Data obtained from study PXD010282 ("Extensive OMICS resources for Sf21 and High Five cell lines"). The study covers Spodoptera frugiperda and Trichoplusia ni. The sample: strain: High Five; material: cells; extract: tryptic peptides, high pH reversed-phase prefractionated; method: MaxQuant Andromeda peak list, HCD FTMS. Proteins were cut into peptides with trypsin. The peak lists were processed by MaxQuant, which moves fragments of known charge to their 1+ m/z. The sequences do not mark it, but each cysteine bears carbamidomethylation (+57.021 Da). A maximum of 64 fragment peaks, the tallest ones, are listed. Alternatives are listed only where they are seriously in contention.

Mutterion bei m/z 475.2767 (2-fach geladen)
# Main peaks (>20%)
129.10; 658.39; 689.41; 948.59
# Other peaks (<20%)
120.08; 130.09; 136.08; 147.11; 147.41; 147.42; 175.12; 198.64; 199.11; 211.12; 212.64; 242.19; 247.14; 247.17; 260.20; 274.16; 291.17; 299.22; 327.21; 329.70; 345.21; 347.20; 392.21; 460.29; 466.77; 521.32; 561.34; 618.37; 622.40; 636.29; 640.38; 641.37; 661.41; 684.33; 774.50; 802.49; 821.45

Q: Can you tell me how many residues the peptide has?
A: It contains 8 residues.

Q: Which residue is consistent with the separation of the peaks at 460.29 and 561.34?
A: Observed difference: 101.05. Matching residue: threonine (T). Residue mass: 101.05.

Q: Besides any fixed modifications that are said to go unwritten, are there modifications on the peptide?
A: No, there is none to report.

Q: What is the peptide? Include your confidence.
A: KYPTIATR (confidence 99%)

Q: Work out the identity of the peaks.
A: imm. Y at 136.08, y(1) at 175.12, PT internal at 199.11, b(2)-H2O at 274.16, y(6)^2+ at 329.70, y(3) at 347.20, y(4) at 460.29, precursor-NH3^2+ at 466.77, y(5) at 561.34, y(6)-H2O at 640.38, y(6)-NH3 at 641.37, y(6) at 658.39, y(7) at 821.45

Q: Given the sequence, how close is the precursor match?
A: The mass error is -0.4 ppm, as the calculated m/z is 475.2769.

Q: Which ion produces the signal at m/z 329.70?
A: Identity of m/z 329.70: y(6)^2+ - the last 6 residues (PTIATR), charge 2+.

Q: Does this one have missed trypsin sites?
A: 1 found, after K1.